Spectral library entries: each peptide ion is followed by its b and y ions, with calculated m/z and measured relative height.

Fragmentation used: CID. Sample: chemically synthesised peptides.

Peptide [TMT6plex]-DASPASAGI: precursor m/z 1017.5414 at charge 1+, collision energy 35
345.197 220 b1
416.234 200 b2
503.266 749 b3
515.282 160 y6
600.319 40 b4
602.314 40 y7
671.356 460 b5
673.352 30 y8
758.388 609 b6
829.425 999 b7
886.447 539 b8

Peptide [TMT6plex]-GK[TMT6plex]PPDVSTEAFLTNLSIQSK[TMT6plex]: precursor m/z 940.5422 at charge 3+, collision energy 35
376.276 110 y1
463.308 160 y2
477.295 440 b5++
526.829 50 b6++
560.332 20 y8++
570.345 10 b7++
591.366 330 y3
616.874 20 y9++
620.869 50 b8++
644.450 90 b2
685.390 300 b9++
690.408 20 y10++
704.450 400 y4
720.909 709 b10++
790.448 30 y12++
791.482 639 y5
794.443 999 b11++
838.555 30 b4
840.972 20 y13++
850.985 829 b12++
884.488 10 y14++
901.509 559 b13++
904.567 240 y6
953.582 80 b5
958.530 579 b14++
1015.072 999 b15++
1018.609 250 y7
1052.651 40 b6
1058.588 549 b16++
1088.589 50 y18++
1115.130 210 b17++
1119.657 340 y8
1139.682 20 b7
1179.159 250 b18++
1222.676 130 b19++
1232.741 100 y9
1240.730 10 b8
1369.773 20 b9
1379.810 60 y10
1440.810 40 b10
1450.847 30 y11
1587.878 40 b11
1700.962 20 b12
1867.037 30 y15

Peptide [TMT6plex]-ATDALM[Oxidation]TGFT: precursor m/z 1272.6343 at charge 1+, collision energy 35
402.255 30 b2
517.282 509 b3
588.319 230 b4
701.403 450 b5
756.360 10 y7
848.439 270 b6
871.387 10 y8
949.486 210 b7
972.434 20 y9
1006.508 210 b8
1153.576 999 b9